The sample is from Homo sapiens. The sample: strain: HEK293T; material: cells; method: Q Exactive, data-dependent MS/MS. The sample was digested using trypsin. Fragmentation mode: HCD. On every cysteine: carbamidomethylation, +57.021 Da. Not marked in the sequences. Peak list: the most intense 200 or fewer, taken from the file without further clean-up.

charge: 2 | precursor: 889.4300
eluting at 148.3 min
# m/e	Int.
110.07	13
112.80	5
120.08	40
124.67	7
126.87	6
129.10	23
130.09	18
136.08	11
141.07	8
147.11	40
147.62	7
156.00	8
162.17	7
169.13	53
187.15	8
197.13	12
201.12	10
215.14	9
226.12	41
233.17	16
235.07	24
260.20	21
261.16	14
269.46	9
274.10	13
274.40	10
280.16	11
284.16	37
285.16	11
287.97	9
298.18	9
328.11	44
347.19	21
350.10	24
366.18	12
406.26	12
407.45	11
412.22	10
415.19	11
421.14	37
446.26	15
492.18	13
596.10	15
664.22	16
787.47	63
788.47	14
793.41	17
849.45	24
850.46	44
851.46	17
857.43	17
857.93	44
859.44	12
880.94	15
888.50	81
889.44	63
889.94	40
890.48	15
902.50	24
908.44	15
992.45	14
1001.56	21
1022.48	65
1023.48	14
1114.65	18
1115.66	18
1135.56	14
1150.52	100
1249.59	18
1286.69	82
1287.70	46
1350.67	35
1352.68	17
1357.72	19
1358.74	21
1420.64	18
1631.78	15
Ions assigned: [(147.11, "y1 +K"), (260.20, "y2 +I"), (787.47, "y6"), (902.50, "y7 +D"), (1001.56, "y8 +V"), (1114.65, "y9 +I"), (1286.69, "y11 +GD"), (1357.72, "y12 +A"), (235.07, "b2 +M(ox)S"), (350.10, "b3 +D"), (421.14, "b4 +A"), (492.18, "b5 +A"), (664.22, "b7 +GD"), (1631.78, "b15"), (129.10, "y1-H2O"), (130.09, "y1-NH3"), (880.94, "p-NH3^2+"), (889.44, "p^2+"), (274.10, "internal-SDA"), (415.19, "internal-REE"), (788.47, "y6 iso1"), (889.94, "p^2+ iso1"), (1115.66, "y9 iso1"), (1287.70, "y11 iso1"), (1358.74, "y12 iso1")]
Interpretation: M(ox)SDAAGDIVDIREEIK - high
Mods: oxidation on M1
Explained intensity: 39%
Cleavages seen: 10 of 15
Species: Homo sapiens